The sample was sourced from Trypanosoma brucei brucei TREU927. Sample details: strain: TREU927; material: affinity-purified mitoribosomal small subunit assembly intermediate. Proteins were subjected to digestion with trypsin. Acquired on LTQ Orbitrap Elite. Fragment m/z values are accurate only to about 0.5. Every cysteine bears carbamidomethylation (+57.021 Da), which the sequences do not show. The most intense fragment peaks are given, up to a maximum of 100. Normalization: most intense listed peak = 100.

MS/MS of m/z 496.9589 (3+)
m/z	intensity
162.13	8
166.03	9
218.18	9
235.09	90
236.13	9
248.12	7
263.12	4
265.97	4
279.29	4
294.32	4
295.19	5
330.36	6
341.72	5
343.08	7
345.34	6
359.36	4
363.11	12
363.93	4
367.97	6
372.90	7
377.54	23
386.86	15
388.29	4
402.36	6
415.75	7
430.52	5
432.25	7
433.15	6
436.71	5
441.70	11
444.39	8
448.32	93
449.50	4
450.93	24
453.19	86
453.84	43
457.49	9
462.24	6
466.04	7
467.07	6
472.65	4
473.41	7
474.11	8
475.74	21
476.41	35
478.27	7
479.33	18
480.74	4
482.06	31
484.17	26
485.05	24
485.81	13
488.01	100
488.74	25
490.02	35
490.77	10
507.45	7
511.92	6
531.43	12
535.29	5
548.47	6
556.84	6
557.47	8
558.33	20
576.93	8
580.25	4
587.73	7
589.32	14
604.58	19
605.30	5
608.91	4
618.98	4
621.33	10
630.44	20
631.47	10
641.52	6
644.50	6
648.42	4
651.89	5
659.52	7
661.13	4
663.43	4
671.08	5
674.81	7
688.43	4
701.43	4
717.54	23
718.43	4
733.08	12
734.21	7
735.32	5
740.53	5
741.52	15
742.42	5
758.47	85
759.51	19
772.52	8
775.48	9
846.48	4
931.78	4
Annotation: 386.86 -> b8++, 402.36 -> b4, 450.93 -> b9++, 457.49 -> y8-H2O++, 476.41 -> y4, 558.33 -> b6, 589.32 -> y5, 621.33 -> b12++ or y12-H2O++, 630.44 -> y12++, 659.52 -> b7, 717.54 -> y6, 718.43 -> y6 isotope, 772.52 -> b8, 931.78 -> y8
Best match: KTATGVTLQLVETK
Confidence: confident, 99%
Mods: none; Calculated mass: 1487.8559 Da; Matched intensity: 14%; Bond coverage: 7 of 13; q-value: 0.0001; Organism: Trypanosoma brucei; Precursor neutral mass: 1487.855 Da; Residues the ladder does not order: K1-T2, A3-T4, G5-V6, V11-K14